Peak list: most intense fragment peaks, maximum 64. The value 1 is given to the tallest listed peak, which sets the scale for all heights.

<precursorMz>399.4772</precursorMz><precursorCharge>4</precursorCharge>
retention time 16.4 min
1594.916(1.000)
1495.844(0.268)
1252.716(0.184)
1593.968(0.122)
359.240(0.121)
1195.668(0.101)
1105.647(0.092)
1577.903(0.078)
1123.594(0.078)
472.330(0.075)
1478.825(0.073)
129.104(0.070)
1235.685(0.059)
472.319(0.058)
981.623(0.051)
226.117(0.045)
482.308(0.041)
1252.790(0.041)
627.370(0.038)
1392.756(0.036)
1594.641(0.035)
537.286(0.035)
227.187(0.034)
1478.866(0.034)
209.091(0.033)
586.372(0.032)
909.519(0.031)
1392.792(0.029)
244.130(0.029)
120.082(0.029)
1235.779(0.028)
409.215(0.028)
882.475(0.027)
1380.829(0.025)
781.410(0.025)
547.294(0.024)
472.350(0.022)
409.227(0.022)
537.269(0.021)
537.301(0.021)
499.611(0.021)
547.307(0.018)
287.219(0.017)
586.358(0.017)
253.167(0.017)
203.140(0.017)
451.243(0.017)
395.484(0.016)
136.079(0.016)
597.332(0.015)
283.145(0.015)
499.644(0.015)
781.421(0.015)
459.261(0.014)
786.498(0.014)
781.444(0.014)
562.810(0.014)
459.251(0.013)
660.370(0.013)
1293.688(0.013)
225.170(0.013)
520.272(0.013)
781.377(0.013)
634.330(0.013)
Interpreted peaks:
* 203.140 = y2 +IA
* 359.240 = y3 +R
* 472.319 = y4 +I
* 586.372 = y5 +N
* 786.498 = y7 +SL
* 1105.647 = y9 +YR
* 1252.716 = y10 +F
* 1380.829 = y11 +K
* 1495.844 = y12 +D
* 1123.594 = b9
* 1392.792 = b11 +IR
* 1235.685 = y10-NH3
* 1478.825 = y12-NH3
* 1594.916 = p
* 120.082 = Imm-F
Peptide: VDKFYRSLNIRIA (firm)
Modified residues: none
Calculated monoisotopic mass: 1593.8991 Da
Error: -12.2 ppm
Matched intensity: 58%
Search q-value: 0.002
From protein: Disintegrin and metalloproteinase domain-containing protein 19 (ADAM19, Q9H013)
Measured neutral mass: 1593.880 Da
Order not fixed by the main ion series: Y5-R6, S7-L8, I12-A13

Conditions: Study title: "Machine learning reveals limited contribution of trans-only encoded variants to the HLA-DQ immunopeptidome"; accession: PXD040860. Sample source (organism): Homo sapiens. Sample details: run type: fraction series; strain: IHW09072; material: HLA-homozygous B lymphoblastoid cells; medium: RPMI with 15% fetal bovine serum and sodium pyruvate; extract: HLA-DQ-bound peptides (SPVL3 antibody affinity eluate); fraction: RP-HPLC fraction 22. Note that the peptides were measured with no protease digestion. The mass spectrometer used for acquisition was TripleTOF 5600.